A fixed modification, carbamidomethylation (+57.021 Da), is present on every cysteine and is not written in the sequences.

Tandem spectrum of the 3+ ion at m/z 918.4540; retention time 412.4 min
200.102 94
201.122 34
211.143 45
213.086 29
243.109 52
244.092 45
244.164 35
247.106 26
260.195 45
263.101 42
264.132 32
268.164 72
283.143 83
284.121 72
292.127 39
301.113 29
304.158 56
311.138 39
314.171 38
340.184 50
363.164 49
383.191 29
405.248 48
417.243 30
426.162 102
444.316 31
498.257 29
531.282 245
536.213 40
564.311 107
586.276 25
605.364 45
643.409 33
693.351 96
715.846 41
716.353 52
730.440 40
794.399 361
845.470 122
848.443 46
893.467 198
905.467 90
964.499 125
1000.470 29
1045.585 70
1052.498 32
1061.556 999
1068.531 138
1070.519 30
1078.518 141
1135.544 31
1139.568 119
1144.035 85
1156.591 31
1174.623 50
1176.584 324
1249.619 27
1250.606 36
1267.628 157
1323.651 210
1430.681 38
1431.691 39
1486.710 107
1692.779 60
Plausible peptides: {"KIYSLNEGYAQYFDPAVTEFLER": 0.99}
Chemical formula: C128H185N29O39
Calculated mass: 2752.3384 Da
Mass error: +0.6 ppm
Cleavages seen: 17 of 22
Source protein: Fructose-1,6-bisphosphatase isozyme 2 (TRIADDRAFT_37385, B3RSK4)
Protein positions: 212-234
Order not fixed by the main ion series: K1-Y3, S4-L5, N6-E7, E22-R23
Ions assigned: 200.10 -> int(AQ), 201.12 -> int(SL), 213.09 -> int(DP), 244.09 -> int(NE), 263.10 -> int(FD), 264.13 -> int(QY-28), 268.16 -> int(PAV), 283.14 -> int(YF-28), 284.12 -> int(DPA), 292.13 -> int(QY), 301.11 -> int(NEG), 304.16 -> y2, 311.14 -> int(YF), 363.16 -> int(YAQ), 383.19 -> int(DPAV), 405.25 -> b3, 417.24 -> y3, 426.16 -> int(YFD), 531.28 -> y9(2+), 564.31 -> y4, 605.36 -> b5, 693.35 -> y5, 715.85 -> b12(2+), 716.35 -> b12(2+) iso1, 794.40 -> y6, 848.44 -> b7, 893.47 -> y7, 905.47 -> b8, 964.50 -> y8, 1061.56 -> y9, 1068.53 -> b9, 1139.57 -> b10, 1176.58 -> y10, 1249.62 -> b11-18, 1250.61 -> b11-17, 1267.63 -> b11, 1323.65 -> y11, 1430.68 -> b12, 1431.69 -> b12 iso1, 1486.71 -> y12, 1692.78 -> b14

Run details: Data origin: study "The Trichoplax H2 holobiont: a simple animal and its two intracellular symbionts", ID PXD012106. The sample was taken from Trichoplax sp. H2. The sample: material: whole animals. The protease here was trypsin. The instrument was Q Exactive, and the fragmentation method was HCD.